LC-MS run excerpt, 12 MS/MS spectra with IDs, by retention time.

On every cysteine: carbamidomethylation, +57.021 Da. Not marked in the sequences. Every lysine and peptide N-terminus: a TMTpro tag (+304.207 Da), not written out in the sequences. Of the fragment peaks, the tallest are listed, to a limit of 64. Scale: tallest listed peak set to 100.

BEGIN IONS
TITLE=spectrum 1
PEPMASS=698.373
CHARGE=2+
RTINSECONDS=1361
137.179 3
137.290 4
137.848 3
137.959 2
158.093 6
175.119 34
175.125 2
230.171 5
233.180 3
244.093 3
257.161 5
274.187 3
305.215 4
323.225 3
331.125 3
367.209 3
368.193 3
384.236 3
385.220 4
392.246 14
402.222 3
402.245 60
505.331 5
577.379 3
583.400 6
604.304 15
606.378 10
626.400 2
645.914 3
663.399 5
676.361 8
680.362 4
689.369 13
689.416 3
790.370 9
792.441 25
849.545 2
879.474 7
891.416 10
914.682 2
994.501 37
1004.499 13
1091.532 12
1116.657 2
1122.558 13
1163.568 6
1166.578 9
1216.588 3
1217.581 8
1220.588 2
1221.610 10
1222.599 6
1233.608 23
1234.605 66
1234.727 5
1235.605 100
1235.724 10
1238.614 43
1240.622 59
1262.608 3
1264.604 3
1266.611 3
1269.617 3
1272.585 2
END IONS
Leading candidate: SLTGESDQVR
Conf.: 99%
PTMs: only the fixed ones
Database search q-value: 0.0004
Measured neutral mass: 1394.731 Da
Order not fixed by the main ion series: none
Identified fragments:
158.093	y1-NH3+
175.119	y1+
257.161	y2-NH3+
274.187	y2+
305.215	tag ion
331.125	int SDQ
384.236	y3-H2O+
385.220	y3-NH3+
392.246	b1+
402.245	y3+
505.331	b2+
604.304	y5+
606.378	b3+
663.399	b4+
689.369	precursor-H2O++
790.370	y7+
792.441	b5+
879.474	b6+
891.416	y8+
994.501	b7+
1004.499	y9+
1122.558	b8+

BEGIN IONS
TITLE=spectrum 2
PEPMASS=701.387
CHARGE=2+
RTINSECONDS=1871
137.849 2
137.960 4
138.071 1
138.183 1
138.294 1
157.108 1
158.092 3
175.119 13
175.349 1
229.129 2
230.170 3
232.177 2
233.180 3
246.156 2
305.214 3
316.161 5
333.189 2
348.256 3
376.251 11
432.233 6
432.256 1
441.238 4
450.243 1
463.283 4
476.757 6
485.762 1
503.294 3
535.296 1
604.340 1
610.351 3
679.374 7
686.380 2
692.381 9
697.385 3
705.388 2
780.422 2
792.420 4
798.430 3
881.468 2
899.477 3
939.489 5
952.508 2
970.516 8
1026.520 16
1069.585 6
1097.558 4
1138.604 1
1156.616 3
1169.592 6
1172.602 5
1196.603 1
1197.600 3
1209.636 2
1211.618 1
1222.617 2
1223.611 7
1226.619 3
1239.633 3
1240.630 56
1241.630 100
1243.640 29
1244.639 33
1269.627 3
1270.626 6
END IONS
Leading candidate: ASFSTTAVSAR
Conf.: 99%
PTMs: only the fixed ones
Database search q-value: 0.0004
Measured neutral mass: 1400.759 Da
Order not fixed by the main ion series: none
Identified fragments:
157.108	y1-H2O+
158.092	y1-NH3+
175.119	y1+
229.129	y2-NH3+
246.156	y2+
305.214	tag ion
316.161	y3-NH3+
333.189	y3+
348.256	a1+
376.251	b1+
432.256	y4+
463.283	b2+
503.294	y5+
604.340	y6+
610.351	b3+
679.374	b4-H2O+
692.381	precursor-H2O++
697.385	b4+
705.388	y7+
780.422	b5-H2O+
792.420	y8+
798.430	b5+
881.468	b6-H2O+
899.477	b6+
939.489	y9+
952.508	b7-H2O+
970.516	b7+
1026.520	y10+
1069.585	b8+
1138.604	b9-H2O+
1156.616	b9+
1209.636	b10-H2O+

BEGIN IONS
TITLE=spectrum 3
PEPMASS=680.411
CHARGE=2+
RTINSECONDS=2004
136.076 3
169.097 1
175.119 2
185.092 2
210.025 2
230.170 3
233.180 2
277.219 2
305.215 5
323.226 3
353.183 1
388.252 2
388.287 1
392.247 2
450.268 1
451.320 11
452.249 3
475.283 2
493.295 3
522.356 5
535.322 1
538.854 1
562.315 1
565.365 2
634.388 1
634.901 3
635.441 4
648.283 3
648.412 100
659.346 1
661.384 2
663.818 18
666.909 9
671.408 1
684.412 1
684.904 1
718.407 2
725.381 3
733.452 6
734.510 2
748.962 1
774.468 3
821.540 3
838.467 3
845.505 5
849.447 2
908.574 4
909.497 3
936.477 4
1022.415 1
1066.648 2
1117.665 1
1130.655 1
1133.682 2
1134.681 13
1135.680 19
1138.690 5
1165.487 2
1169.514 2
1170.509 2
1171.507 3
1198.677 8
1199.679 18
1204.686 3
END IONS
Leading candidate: M(+15.99)SSVLAK
Conf.: 90%
PTMs: oxidation on M1
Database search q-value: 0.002
Measured neutral mass: 1358.807 Da
Order not fixed by the main ion series: none
Identified fragments:
305.215	tag ion
451.320	y1+
452.249	b1+
475.283	b2-CH4SO+
522.356	y2+
562.315	b3-CH4SO+
635.441	y3+
648.412	precursor-CH4SO++
661.384	b4-CH4SO+
671.408	precursor-H2O++
725.381	b4+
734.510	y4+
774.468	b5-CH4SO+
821.540	y5+
838.467	b5+
845.505	b6-CH4SO+
908.574	y6+
909.497	b6+

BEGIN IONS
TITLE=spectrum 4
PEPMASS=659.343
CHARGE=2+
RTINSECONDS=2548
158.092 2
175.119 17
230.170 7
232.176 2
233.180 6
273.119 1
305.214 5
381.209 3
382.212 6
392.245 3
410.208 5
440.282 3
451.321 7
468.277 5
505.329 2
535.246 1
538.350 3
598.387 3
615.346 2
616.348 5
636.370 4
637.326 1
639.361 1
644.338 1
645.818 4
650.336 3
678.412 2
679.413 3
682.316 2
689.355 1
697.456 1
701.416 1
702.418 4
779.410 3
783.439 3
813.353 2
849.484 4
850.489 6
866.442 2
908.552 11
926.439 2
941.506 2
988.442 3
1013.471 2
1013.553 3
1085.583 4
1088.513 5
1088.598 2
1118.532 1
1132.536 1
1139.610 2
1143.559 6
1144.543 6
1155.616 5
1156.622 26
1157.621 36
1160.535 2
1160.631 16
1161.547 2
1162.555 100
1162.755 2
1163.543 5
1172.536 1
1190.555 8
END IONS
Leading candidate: SLMFGTSDR
Conf.: 85%
PTMs: only the fixed ones
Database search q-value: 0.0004
Measured neutral mass: 1316.671 Da
Order not fixed by the main ion series: G5-T6, S7-D8
Identified fragments:
158.092	y1-NH3+
175.119	y1+
273.119	y2-NH3+
305.214	tag ion
392.245	b1+
505.329	b2+
535.246	y5+
636.370	b3+
650.336	precursor-H2O++
682.316	y6+
783.439	b4+
813.353	y7+
926.439	y8+
941.506	b6+
1143.559	b8+

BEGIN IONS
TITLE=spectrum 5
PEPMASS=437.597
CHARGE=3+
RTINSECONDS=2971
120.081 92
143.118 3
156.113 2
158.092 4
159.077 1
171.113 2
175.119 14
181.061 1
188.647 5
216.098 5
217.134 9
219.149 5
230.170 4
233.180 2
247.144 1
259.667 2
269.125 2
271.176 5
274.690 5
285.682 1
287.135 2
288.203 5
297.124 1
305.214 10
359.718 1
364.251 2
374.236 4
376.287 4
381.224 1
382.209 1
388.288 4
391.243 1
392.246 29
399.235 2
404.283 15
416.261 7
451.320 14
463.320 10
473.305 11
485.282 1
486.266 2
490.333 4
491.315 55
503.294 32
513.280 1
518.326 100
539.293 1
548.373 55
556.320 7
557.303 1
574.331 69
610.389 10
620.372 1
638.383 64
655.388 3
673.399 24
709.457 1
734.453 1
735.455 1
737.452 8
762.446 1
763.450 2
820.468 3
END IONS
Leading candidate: SVFVASQLR
Conf.: 99%
PTMs: only the fixed ones
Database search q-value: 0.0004
Measured neutral mass: 1309.769 Da
Order not fixed by the main ion series: none
Identified fragments:
120.081	immonium F
143.118	int VA-CO
158.092	y1-NH3+
159.077	int AS
171.113	int VA
175.119	y1+
216.098	int SQ
219.149	int VF-CO
247.144	int VF
269.125	int ASQ-H2O
271.176	y2-NH3+
287.135	int ASQ
288.203	y2+
305.214	tag ion
364.251	a1+
392.246	b1+
399.235	y3-NH3+
416.261	y3+
463.320	a2+
473.305	b2-H2O+
485.282	y4-H2O+
486.266	y4-NH3+
491.315	b2+
503.294	y4+
556.320	y5-H2O+
557.303	y5-NH3+
574.331	y5+
610.389	a3+
620.372	b3-H2O+
638.383	b3+
655.388	y6-H2O+
673.399	y6+
709.457	a4+
737.452	b4+
820.468	y7+

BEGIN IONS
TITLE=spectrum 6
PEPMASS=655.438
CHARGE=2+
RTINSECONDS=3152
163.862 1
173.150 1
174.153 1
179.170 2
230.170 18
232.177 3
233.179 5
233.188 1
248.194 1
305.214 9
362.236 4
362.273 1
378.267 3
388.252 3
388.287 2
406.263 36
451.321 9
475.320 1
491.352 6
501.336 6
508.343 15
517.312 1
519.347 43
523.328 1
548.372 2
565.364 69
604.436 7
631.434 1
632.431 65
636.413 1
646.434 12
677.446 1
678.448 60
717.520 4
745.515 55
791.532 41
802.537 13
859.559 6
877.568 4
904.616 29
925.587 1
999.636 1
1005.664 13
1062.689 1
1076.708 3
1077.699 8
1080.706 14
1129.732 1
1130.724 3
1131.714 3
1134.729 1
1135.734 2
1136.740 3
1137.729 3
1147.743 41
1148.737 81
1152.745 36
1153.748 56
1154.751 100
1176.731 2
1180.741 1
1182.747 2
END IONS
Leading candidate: TIIIGGK
Conf.: 98%
PTMs: only the fixed ones
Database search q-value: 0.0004
Measured neutral mass: 1308.861 Da
Order not fixed by the main ion series: none
Identified fragments:
305.214	tag ion
378.267	a1+
406.263	b1+
451.321	y1+
491.352	a2+
501.336	b2-H2O+
508.343	y2+
519.347	b2+
565.364	y3+
604.436	a3+
632.431	b3+
646.434	precursor-H2O++
678.448	y4+
717.520	a4+
745.515	b4+
791.532	y5+
802.537	b5+
859.559	b6+
904.616	y6+

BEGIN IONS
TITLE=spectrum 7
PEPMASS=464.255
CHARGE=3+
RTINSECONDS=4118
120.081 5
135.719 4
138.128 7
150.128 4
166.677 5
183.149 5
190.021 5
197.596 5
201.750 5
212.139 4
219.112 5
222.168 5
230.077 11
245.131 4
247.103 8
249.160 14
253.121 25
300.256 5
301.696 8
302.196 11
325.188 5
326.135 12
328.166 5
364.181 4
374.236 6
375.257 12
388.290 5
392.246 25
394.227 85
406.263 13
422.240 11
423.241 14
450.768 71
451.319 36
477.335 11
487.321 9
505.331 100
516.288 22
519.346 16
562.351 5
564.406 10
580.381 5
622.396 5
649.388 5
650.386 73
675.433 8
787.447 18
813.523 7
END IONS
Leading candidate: TIMHLMINN
Conf.: 99%
PTMs: only the fixed ones
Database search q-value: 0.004
Measured neutral mass: 1389.743 Da
Order not fixed by the main ion series: none
Identified fragments:
230.077	y2-NH3+
245.131	int IM
247.103	y2+
394.227	b4++
406.263	b1+
450.768	b5++
516.288	b6++
519.346	b2+
622.396	a3+
650.386	b3+
787.447	b4+

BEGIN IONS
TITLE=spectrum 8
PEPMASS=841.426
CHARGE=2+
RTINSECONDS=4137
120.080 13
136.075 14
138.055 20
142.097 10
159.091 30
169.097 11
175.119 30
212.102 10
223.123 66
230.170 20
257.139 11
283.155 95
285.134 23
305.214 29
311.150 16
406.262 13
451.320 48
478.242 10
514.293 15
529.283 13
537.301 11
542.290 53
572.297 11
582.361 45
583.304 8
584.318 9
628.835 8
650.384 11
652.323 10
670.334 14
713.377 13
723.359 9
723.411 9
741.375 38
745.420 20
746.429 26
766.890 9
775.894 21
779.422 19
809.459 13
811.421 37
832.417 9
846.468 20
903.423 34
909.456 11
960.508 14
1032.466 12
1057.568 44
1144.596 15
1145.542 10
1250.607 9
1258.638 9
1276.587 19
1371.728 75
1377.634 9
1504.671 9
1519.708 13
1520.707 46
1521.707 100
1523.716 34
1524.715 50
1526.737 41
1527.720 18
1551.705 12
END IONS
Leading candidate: TMIEWGNNWAR
Conf.: 85%
PTMs: only the fixed ones
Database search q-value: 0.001
Measured neutral mass: 1680.837 Da
Order not fixed by the main ion series: W5-N8, W9-A10
Identified fragments:
159.091	immonium W
175.119	y1+
305.214	tag ion
406.262	b1+
537.301	b2+
650.384	b3+
779.422	b4+
832.417	precursor-H2O++
903.423	y7+
1032.466	y8+
1145.542	y9+
1250.607	b8+
1276.587	y10+

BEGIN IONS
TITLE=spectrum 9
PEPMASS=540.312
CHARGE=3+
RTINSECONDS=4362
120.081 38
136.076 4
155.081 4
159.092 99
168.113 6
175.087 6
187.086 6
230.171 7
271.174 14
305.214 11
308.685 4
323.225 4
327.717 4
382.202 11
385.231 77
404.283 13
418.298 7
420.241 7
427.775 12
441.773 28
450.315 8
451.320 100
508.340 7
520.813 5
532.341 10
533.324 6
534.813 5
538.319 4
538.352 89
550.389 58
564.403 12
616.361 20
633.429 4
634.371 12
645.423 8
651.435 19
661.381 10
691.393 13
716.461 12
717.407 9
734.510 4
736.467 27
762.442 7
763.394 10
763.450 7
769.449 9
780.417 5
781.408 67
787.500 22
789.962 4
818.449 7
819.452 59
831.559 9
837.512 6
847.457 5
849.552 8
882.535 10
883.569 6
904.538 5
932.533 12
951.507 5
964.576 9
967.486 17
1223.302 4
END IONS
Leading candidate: DITM(+15.99)WLSK isolated at M+1
Conf.: 99%
PTMs: oxidation on M4
Measured neutral mass: 1617.914 Da (M+1 peak)
Order not fixed by the main ion series: none
Identified fragments:
159.092	immonium W
305.214	tag ion
420.241	b1+
451.320	y1+
533.324	b2+
538.352	y2+
616.361	b3-H2O+
633.429	y3-H2O+
634.371	b3+
651.435	y3+
717.407	b4-CH4SO+
763.394	b4-H2O+
781.408	b4+
837.512	y4+
967.486	b5+

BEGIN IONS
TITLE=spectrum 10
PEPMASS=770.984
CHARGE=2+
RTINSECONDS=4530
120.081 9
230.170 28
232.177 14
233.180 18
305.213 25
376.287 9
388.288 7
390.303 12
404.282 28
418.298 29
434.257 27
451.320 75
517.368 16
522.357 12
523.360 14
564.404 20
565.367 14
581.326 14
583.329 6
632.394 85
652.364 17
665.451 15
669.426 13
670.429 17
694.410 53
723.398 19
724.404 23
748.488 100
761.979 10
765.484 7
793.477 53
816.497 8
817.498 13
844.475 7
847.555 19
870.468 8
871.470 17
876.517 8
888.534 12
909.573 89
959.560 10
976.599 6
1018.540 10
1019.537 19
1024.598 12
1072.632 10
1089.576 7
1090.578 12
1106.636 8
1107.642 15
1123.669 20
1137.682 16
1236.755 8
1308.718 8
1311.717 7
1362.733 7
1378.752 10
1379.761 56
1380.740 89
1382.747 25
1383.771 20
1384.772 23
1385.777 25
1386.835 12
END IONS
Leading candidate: VLDPFTIK
Conf.: 99%
PTMs: only the fixed ones
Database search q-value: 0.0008
Measured neutral mass: 1539.953 Da
Order not fixed by the main ion series: P4-F5
Identified fragments:
120.081	immonium F
305.213	tag ion
376.287	a1+
404.282	b1+
451.320	y1+
517.368	b2+
564.404	y2+
632.394	b3+
665.451	y3+
761.979	precursor-H2O++
876.517	b5+
909.573	y5+
959.560	b6-H2O+
1024.598	y6+
1072.632	b7-H2O+
1137.682	y7+

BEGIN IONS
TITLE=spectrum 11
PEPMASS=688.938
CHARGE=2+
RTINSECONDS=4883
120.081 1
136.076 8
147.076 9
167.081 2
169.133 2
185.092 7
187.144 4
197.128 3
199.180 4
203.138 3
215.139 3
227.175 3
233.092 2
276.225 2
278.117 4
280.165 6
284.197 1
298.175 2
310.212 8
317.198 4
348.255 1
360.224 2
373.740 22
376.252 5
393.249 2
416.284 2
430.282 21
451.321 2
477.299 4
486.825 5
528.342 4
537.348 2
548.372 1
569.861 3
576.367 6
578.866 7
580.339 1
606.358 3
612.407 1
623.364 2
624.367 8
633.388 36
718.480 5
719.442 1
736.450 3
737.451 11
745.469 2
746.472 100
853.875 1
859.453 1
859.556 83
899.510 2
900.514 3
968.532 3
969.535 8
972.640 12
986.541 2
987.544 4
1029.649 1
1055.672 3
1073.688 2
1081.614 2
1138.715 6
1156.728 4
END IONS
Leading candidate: ATVGILITTIA
Conf.: 99%
PTMs: only the fixed ones
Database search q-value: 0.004
Measured neutral mass: 1375.861 Da
Order not fixed by the main ion series: I10-A11
Identified fragments:
187.144	int IT-CO
197.128	int IT-H2O
199.180	int IL-CO
203.138	y2+
215.139	int IT
227.175	int IL
284.197	int GIL
348.255	a1+
376.252	b1+
477.299	b2+
548.372	a3+
576.367	b3+
633.388	b4+
718.480	a5+
746.472	b5+
859.556	b6+
972.640	b7+
1055.672	b8-H2O+
1073.688	b8+
1156.728	b9-H2O+

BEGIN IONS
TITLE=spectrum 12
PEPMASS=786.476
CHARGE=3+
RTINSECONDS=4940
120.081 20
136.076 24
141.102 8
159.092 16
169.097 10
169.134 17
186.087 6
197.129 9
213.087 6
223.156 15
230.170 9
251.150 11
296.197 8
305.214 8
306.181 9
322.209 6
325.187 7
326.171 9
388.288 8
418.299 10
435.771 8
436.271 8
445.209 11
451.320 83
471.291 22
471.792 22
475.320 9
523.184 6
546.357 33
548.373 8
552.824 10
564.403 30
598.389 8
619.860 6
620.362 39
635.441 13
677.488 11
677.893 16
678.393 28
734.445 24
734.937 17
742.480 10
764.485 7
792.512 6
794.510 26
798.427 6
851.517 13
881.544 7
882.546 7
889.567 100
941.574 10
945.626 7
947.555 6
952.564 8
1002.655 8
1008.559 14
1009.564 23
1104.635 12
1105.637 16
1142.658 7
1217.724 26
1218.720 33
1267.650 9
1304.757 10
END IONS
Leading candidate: GLAPVQAYLHIPDIIK isolated at M+1
Conf.: 85%
PTMs: only the fixed ones
Measured neutral mass: 2356.406 Da (M+1 peak)
Order not fixed by the main ion series: G1-L2, P4-V5, Q6-A7
Identified fragments:
136.076	immonium Y
141.102	int AP-CO
169.097	int AP
169.134	int PV-CO
197.129	int PV
213.087	int PD
223.156	int LH-CO
251.150	int LH
305.214	tag ion
325.187	int PVQ
326.171	int IPD
451.320	y1+
475.320	b2+
546.357	b3+
564.403	y2+
677.488	y3+
677.893	b10++
678.393	b10++ 13C
742.480	b5+
792.512	y4+
889.567	y5+
941.574	b7+
1002.655	y6+
1104.635	b8+
1105.637	b8+ 13C
1217.724	b9+
1218.720	b9+ 13C

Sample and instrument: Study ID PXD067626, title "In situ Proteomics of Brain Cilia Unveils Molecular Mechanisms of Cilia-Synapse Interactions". Organism(s): Mus musculus. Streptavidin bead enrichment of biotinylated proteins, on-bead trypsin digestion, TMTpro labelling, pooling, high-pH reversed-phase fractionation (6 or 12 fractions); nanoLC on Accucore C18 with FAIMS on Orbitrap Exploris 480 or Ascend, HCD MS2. Sample details: extract: streptavidin-enriched biotinylated proteins; fraction: fraction 10. Proteins were cut into peptides with trypsin. Peptide fragmentation: HCD.